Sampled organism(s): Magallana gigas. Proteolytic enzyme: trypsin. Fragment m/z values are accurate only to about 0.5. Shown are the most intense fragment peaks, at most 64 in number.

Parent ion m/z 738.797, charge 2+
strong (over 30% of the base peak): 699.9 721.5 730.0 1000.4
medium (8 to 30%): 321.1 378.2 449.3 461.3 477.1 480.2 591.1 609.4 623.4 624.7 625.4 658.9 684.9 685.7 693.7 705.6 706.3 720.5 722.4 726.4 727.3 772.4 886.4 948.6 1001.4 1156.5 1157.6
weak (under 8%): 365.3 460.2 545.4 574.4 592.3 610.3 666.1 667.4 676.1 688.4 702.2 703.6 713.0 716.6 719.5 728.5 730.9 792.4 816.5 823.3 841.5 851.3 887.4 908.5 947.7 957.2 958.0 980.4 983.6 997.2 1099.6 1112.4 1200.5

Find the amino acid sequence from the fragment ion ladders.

The neutral mass is 1475.579 Da for the 2+ precursor at m/z 738.797.

y series, read from the C-terminus, starting from water plus a proton (19.018):
y? 365.3: +346.3 = a gap, perhaps C(+57.02) + W
y? 480.2: +114.9 = D
y? 609.4: +129.2 = E
y? 772.4: +163.0 = Y
y? 886.4: +114.0 = N
y? 1000.4: +114.0 = N
y? 1099.6: +99.2 = V
y? 1156.5: +56.9 = G
Final y -> MH+: 320.1 = a mass that would fit C(+57.02) + C(+57.02)

b series from the N-terminal end, starting value H+ (1.007):
b2 321.1: +320.1 = a mass that would fit C(+57.02) + C(+57.02)
b3 378.2: +57.1 = G
b4 477.1: +98.9 = V
b5 591.1: +114.0 = N
b? 1112.4: +521.3 = an unread stretch
Mass difference, last b ion to MH+ minus H2O: 346.2 = a gap, perhaps C(+57.02) + W

These singly charged ions give only part of the sequence: <gap 320.1>GVNNYED<gap 346.3>.

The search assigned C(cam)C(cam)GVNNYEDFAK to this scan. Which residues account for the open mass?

Gap 320.1 -> C(cam)C(cam) (320.061)
Gap 346.3 -> FAK (346.200)
Calculated mass 1475.581 Da; observed 1475.579 Da.

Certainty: almost certain, 99%
Fragment annotation: precursor-H2O 2+ 730.0, y8 1000.4, y10 1156.5, y8 iso1 1001.4, y7 886.4, b4 477.1, b3 378.2, y10 iso1 1157.6, y5 609.4, y6 772.4, y4 480.2, y11 2+ 658.9, b2 321.1, b5 591.1, b7-NH3 851.3, b9 1112.4, y3 365.3, y7 iso1 887.4, y9 1099.6, y5 iso1 610.3, b4-NH3 460.2, b6-NH3 688.4, b8-NH3 980.4